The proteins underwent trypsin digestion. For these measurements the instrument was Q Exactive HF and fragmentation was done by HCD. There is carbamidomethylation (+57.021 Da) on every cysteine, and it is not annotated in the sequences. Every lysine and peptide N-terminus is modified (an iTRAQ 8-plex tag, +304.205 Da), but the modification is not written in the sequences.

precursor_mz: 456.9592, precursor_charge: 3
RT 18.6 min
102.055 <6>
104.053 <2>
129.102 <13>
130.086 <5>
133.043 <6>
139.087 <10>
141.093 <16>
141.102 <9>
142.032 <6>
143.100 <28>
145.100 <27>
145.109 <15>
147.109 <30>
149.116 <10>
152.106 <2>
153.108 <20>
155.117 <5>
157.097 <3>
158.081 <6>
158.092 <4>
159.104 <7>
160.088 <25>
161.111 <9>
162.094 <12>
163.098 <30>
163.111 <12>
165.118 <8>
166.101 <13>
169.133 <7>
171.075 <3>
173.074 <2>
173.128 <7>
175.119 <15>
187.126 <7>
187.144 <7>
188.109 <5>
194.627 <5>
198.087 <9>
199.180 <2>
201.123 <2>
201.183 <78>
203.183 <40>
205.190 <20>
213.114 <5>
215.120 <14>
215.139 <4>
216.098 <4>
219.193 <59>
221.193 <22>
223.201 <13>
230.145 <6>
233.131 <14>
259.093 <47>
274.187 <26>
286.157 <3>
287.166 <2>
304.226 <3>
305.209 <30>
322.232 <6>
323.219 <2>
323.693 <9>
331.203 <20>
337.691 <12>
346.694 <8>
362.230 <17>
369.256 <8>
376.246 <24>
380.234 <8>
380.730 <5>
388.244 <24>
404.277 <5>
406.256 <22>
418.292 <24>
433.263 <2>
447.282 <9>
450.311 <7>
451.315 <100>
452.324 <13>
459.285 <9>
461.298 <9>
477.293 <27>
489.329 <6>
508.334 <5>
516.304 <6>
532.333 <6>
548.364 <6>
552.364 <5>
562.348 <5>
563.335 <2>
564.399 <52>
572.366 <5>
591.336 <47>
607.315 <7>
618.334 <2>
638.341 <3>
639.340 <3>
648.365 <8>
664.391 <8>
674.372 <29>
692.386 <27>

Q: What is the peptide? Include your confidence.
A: {"TANTIIK": 0.98}

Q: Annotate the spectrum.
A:
y1+ +K 451.315
y2+ +I 564.399
b1+ +T 406.256
b2+ +A 477.293
b3+ +N 591.336
b4+ +T 692.386
y2-NH3++ 274.187
b2-H2O+ 459.285
b4-H2O+ 674.372
a4+ 664.391
tag ion 305.209

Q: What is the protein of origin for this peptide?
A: ABC-type urea transport system substrate-binding protein (MAE_06220, B0JPD3), residues 199 to 205.

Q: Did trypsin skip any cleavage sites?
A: The peptide contains none.

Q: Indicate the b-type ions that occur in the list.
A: b1, b2, b3 and b4.

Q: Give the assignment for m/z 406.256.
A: m/z 406.256 is identified as b1+, representing the first residue (T), charge 1+.